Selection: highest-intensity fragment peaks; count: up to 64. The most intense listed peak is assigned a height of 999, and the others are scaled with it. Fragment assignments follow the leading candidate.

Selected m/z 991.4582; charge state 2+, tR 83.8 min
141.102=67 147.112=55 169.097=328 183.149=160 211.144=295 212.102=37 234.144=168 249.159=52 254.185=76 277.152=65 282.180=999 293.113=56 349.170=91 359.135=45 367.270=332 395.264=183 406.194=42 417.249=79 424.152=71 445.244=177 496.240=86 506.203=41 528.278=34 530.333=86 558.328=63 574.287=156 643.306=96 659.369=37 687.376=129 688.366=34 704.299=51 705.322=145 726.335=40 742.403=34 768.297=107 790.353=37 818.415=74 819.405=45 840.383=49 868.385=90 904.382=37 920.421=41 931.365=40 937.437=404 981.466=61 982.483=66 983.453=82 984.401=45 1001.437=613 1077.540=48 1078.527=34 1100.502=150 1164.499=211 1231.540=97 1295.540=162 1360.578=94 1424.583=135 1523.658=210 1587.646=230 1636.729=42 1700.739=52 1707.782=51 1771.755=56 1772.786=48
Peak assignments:
147.11: y1 +K
234.14: y2 +S
349.17: y3 +D
496.24: y4 +F
643.31: y5 +F
904.38: y7 +NM[Oxidation]
1001.44: y8 +P
1164.50: y9 +Y
1295.54: y10 +M
1424.58: y11 +E
1587.65: y12 +Y
1700.74: y13 +I
1771.76: y14 +A
211.14: b2 +LP
282.18: b3 +A
395.26: b4 +I
558.33: b5 +Y
687.38: b6 +E
818.42: b7 +M
981.47: b8 +Y
1078.53: b9 +P
840.38: y7-CH4SO
937.44: y8-CH4SO
1100.50: y9-CH4SO
1231.54: y10-CH4SO
1360.58: y11-CH4SO
1636.73: y13-CH4SO
183.15: a2
254.19: a3
367.27: a4
530.33: a5
141.10: int PA-CO
169.10: int PA
212.10: int PN
249.16: int IY-CO
277.15: int IY
293.11: int YE
359.14: int PNM[Oxidation]
406.19: int IYE
424.15: int YEM
445.24: int PAIY
506.20: int MYPN
574.29: int PAIYE
705.32: int PAIYEM
768.30: int PNM[Oxidation]FFD
Rank 1: LPAIYEMYPNM[Oxidation]FFDSK
Probability: 99%
Other possibilities: n/a
Modified residues: oxidation on M11
Chemical formula: C93H132N18O26S2
Bonds covered: 13 of 15
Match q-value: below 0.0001
Neutral mass: 1980.902 Da
Order taken from the database: L1-P2, N10-M11

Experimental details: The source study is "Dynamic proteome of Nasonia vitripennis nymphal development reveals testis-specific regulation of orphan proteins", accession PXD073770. The sample was taken from Nasonia vitripennis. Digested with trypsin. Instrument = Q Exactive HF.